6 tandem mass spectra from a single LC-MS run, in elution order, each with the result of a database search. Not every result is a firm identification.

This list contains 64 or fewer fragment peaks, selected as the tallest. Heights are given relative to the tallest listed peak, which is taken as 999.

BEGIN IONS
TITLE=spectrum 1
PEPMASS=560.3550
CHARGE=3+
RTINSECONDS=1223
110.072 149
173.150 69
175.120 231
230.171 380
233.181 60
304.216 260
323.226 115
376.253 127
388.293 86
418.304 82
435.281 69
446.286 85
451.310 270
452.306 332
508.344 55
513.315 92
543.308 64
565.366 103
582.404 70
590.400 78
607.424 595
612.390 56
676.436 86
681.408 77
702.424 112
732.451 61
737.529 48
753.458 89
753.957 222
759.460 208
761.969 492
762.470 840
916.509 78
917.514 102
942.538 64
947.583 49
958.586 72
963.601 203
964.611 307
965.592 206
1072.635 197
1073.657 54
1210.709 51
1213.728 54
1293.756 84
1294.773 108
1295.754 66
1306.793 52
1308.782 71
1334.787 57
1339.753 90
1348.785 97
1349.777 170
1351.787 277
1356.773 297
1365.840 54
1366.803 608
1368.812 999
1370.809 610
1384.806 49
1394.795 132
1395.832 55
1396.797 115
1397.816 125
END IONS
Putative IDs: unknown

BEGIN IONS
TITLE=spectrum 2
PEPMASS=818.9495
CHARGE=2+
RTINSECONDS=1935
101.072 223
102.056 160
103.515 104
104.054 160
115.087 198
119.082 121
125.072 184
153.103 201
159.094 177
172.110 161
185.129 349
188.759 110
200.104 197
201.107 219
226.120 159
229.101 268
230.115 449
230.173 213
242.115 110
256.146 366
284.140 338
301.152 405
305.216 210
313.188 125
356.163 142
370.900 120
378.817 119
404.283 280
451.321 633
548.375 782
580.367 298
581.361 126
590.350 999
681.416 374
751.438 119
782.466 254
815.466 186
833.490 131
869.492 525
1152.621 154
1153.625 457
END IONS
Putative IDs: unknown

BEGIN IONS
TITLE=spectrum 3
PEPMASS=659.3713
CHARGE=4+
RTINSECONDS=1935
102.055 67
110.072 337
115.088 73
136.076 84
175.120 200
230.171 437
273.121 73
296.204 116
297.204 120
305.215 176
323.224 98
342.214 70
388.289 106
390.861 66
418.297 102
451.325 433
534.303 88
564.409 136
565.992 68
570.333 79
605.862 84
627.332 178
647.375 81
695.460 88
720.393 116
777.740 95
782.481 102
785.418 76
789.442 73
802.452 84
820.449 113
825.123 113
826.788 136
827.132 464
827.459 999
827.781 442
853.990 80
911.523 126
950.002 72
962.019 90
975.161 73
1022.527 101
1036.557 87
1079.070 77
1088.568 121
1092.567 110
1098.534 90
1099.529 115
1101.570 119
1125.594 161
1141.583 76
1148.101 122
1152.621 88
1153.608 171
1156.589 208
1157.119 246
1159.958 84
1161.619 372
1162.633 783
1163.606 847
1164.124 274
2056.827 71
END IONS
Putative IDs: unassigned

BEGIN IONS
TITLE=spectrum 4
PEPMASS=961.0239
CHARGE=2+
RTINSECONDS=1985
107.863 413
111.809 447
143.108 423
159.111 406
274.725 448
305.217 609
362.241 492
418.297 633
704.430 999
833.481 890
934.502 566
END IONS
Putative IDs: no peptide assigned

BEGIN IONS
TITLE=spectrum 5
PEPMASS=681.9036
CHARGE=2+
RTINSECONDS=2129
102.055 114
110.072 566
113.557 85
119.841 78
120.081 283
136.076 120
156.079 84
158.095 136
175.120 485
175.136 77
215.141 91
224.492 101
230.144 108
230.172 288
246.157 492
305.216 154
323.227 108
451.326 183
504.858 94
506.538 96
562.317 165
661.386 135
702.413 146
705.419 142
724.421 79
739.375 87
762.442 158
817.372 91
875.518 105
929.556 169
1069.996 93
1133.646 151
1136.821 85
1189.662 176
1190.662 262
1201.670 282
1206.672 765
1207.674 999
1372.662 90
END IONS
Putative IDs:
  [TMTpro]-EQVTLLEAR, fairly confident, 95%
Calculated mass: 1361.7839 Da; Protein match: Coiled-coil and C2 domain-containing protein 1B (Cc2d1b, Q8BRN9); Protein's organism: Mus musculus
Peak assignments: 102.055 Imm-E, 158.095 y1-NH3, 175.120 y1, 246.157 y2, 305.216 whole tag, 562.317 b2, 661.386 b3, 702.413 y6, 762.442 b4, 875.518 b5, 929.556 y8

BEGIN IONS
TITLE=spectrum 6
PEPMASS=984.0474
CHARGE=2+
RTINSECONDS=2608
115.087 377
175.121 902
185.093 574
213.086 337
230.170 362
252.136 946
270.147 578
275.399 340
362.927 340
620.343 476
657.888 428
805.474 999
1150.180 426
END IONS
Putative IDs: unidentified

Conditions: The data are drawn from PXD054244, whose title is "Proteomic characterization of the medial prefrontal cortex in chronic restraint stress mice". Organism of origin: Mus musculus. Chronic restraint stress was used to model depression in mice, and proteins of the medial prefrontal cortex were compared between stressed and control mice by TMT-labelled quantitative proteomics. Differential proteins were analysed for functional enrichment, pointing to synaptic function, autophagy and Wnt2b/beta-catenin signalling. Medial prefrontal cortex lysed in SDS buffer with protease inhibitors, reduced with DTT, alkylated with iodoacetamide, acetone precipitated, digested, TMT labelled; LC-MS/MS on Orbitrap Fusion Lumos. Protease for the digest: trypsin. Measured on Orbitrap Fusion Lumos.